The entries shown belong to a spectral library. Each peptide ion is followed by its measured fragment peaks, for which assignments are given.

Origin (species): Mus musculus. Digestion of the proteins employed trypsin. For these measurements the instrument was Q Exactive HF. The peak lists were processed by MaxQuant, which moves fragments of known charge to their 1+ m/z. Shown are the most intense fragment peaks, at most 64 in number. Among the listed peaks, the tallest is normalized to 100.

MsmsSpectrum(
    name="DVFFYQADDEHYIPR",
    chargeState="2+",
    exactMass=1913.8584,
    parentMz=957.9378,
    mz_array=[168.511, 173.129, 175.119, 187.108, 197.129, 201.123, 207.726, 215.103, 240.171, 242.149, 267.149, 272.172, 277.118, 295.143, 299.080, 305.182, 312.048, 317.150, 333.848, 350.240, 352.291, 362.171, 363.017, 385.256, 397.281, 418.265, 509.239, 525.240, 548.319, 566.551, 614.272, 622.292, 669.783, 682.424, 685.378, 703.821, 797.409, 811.431, 812.433, 814.430, 851.889, 909.418, 929.448, 950.437, 1044.475, 1115.512, 1226.547, 1243.574, 1275.584, 1332.960, 1406.629, 1483.140, 1487.159, 1496.584, 1553.704, 1555.719, 1573.809, 1589.732, 1644.697, 1811.141],
    intensity_array=[3, 8, 14, 23, 6, 6, 3, 45, 18, 3, 15, 81, 3, 6, 3, 7, 4, 9, 3, 3, 3, 95, 3, 30, 3, 14, 24, 4, 10, 4, 5, 7, 4, 4, 23, 8, 4, 7, 57, 50, 6, 16, 24, 10, 41, 79, 18, 55, 7, 5, 100, 5, 5, 5, 34, 5, 29, 8, 5, 5],
    assignment=["", "", "y(1)+", "a(2)+", "", "", "", "b(2)+", "", "", "internal-FF-CO", "y(2)+", "", "internal-FF", "", "", "", "", "", "", "", "b(3)+", "", "y(3)+", "", "", "b(4)+", "", "y(4)+", "", "", "y(10)++", "", "", "y(5)+", "y(11)++", "", "", "", "", "", "", "y(7)+", "", "y(8)+", "y(9)+", "y(10)-NH3+", "y(10)+", "", "", "y(11)+", "", "", "", "y(12)+", "", "", "", "", ""]
)
Confidence: secure, 99%